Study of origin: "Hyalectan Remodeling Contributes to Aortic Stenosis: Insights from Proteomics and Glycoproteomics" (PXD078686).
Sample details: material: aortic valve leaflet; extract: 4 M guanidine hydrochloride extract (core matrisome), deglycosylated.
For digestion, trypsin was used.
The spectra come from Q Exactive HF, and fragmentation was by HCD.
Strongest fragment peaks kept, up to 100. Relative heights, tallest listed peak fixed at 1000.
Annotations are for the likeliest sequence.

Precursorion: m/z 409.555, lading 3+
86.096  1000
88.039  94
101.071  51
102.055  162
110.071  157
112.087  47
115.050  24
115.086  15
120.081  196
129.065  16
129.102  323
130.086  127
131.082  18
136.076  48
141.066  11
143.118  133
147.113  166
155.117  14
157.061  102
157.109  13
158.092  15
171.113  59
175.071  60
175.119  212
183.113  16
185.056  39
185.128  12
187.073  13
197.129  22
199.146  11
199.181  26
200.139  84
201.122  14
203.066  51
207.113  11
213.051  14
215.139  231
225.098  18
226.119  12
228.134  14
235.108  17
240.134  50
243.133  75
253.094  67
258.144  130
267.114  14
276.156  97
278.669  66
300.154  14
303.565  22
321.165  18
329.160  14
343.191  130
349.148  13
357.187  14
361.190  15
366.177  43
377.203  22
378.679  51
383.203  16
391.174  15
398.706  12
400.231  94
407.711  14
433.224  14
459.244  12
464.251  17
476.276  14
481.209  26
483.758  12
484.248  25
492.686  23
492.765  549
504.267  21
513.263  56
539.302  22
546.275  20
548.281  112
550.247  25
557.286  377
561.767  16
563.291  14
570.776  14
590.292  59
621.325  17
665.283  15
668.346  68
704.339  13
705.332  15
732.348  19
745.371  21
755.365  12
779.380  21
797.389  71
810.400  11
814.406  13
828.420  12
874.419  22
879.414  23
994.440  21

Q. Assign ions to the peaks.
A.
y1	175.119
y3	400.231
y4++	278.669
y5++	343.191
y6	814.406
y6++	407.711
y7++	464.251
y8++	492.765
y9++	557.286
b2	243.133
b3	300.154
y1-H2O	157.109
y1-NH3	158.092
y3-NH3	383.203
y4-NH3	539.302
y5-NH3	668.346
y6-NH3	797.389
y6-H2O++	398.706
y8-H2O++	483.758
y8-NH3++	484.248
y9-H2O++	548.281
b7-NH3	810.400
a2	215.139
GL-CO internal	143.118
GL internal	171.113
EG internal	187.073
PQ internal	226.119
immonium L/I	86.096
immonium Q	101.071
immonium E	102.055
immonium R-NH3	112.087

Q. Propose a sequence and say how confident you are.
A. LEGLEERPQR - 0.99

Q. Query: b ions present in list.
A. b2 and b3.